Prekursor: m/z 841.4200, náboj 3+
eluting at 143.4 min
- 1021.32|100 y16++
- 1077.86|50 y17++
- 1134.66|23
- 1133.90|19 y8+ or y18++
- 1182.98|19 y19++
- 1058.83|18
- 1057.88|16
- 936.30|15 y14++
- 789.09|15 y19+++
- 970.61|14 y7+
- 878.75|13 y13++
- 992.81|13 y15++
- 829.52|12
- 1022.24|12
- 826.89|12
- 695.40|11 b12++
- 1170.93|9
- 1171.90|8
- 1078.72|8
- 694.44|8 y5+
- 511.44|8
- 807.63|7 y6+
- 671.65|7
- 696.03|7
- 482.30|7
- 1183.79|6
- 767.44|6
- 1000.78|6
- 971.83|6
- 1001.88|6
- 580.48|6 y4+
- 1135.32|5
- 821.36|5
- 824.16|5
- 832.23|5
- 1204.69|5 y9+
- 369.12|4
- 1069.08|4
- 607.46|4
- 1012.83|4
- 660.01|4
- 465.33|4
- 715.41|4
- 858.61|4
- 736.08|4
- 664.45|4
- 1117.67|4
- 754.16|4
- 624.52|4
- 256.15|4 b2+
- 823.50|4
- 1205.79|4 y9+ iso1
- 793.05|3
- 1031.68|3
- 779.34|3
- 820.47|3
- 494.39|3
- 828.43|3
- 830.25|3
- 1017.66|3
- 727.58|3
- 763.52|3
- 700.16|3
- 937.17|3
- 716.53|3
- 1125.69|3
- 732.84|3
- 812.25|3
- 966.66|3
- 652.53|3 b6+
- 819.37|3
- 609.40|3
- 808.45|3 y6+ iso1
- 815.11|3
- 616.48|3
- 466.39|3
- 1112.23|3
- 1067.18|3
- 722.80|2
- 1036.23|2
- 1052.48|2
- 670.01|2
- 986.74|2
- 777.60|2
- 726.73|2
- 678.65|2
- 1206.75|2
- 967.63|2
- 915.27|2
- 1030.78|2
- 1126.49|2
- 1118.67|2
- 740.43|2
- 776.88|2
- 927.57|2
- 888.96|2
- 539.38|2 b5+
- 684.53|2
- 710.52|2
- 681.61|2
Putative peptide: (+57.02)-TPILGLDVWEHAYYLNYQNR [favoured]
Measured neutral mass: 2521.238 Da

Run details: Sample source (organism): Bacillus subtilis subsp. subtilis str. 168. The sample: strain: 168 trp+; material: cells; extract: trypsin digest; method: LTQ Orbitrap Elite, CID. Cleavage enzyme: trypsin. Acquired with CID fragmentation. Fragment masses are of low resolution, good to about 0.5 m/z.